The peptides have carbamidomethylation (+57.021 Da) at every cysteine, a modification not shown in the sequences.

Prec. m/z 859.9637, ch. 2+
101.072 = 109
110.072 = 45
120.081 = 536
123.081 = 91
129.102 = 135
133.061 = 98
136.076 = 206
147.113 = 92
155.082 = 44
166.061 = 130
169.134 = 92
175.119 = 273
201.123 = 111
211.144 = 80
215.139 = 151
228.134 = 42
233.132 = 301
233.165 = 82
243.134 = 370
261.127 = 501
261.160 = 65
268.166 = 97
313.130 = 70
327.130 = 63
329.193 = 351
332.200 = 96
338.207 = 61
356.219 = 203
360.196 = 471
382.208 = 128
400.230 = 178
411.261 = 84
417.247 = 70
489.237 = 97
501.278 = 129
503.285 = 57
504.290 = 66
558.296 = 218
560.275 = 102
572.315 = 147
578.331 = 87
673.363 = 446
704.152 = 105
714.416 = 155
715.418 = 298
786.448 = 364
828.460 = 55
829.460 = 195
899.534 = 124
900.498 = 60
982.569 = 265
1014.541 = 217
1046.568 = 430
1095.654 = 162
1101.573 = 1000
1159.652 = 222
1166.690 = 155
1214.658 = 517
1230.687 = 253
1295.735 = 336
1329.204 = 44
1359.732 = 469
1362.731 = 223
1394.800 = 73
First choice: M[Oxidation]LVEAIM[Oxidation]LLTATAPGR
Confidence in the match: very high, 99%
Error: +1.3 ppm
Matched intensity: 48%
Protein: Protein HGH1 homolog (HGH1, Q9BTY7)
Position in protein: 288-303
Protein's organism: Homo sapiens
Neutral mass: 1717.913 Da
Residues whose order the peaks leave open: M1-L2, P14-G15
Fragment assignments:
- 175.119: y_1
- 233.132: a_2
- 261.127: b_2
- 329.193: y_3
- 332.200: a_3
- 360.196: b_3
- 400.230: y_4
- 489.237: b_4
- 501.278: y_5
- 560.275: b_5
- 572.315: y_6
- 673.363: b_6
- 786.448: y_8
- 899.534: y_9
- 982.569: y_10-64
- 1046.568: b_9
- 1095.654: y_11-64
- 1159.652: y_11
- 1166.690: y_12-64
- 1230.687: y_12
- 1295.735: y_13-64
- 1359.732: y_13
- 1394.800: y_14-64

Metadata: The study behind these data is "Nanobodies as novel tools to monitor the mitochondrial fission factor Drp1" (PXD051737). In terms of species, the sample is from Homo sapiens. Recorded for this sample: strain: HEK293; material: cell lysate pull-down (bound fraction); extract: nanotrap immunoprecipitation. Digestion was done with trypsin. Source instrument: Q Exactive HF. Charge deconvolution was applied to those fragments whose charge was readable.